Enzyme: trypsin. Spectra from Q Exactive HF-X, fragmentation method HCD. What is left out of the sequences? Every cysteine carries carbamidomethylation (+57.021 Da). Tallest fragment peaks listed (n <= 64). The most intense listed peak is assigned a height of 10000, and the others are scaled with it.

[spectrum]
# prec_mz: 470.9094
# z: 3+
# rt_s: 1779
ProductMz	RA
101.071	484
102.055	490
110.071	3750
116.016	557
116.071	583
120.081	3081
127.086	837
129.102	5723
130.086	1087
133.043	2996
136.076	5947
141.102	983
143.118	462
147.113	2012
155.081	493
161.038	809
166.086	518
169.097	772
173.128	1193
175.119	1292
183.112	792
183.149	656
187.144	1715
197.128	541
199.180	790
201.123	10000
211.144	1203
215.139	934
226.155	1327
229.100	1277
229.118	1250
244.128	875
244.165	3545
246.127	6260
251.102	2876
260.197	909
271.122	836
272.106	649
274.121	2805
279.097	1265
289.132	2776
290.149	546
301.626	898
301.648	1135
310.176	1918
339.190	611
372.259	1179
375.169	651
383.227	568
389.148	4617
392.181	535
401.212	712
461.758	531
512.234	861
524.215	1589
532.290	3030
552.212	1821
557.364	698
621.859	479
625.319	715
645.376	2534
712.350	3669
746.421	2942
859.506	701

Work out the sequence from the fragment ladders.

Given a precursor m/z of 470.9094 and a charge of 3+, the neutral mass equals 1409.706 Da.

y ladder, read from the C-terminal end, beginning with water plus a proton (19.018):
y1 147.113: +128.095 = K
y2 244.165: +97.052 = P
y3 372.259: +128.094 = K
y4 532.290: +160.031 = C(+57.02)
y5 645.376: +113.086 = L/I
y6 746.421: +101.045 = T
y7 859.506: +113.085 = L/I
Subtract the last y ion from the whole peptide (MH+): 551.21 = a gap (residues unknown)

b-ion ladder, read starting at the N-terminus, from a single proton (1.007):
b2 274.121: +273.114 = a gap consistent with C(+57.02) + L/I, or S + W
b3 389.148: +115.027 = D
b4 552.212: +163.064 = Y

Combined: {273.114}DYLTLCKPK. These steps give only the mass of each gap. L stands for leucine or isoleucine, which have the same mass.

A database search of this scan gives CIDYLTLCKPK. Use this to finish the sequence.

Gap 273.114 -> C[Carbamidomethyl]I (273.115)
Its calculated mass is 1409.705 Da, and the precursor gives 1409.706.

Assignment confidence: 99%
Assigned peaks:
129.102: y1-H2O
130.086: y1-NH3
133.043: a1
136.076: imm Y
147.113: y1
226.155: y2-H2O
244.165: y2
246.127: a2
274.121: b2
372.259: y3
375.169: int(TLC)
389.148: b3
392.181: int(IDY)
524.215: a4
532.290: y4
552.212: b4
645.376: y5
746.421: y6
859.506: y7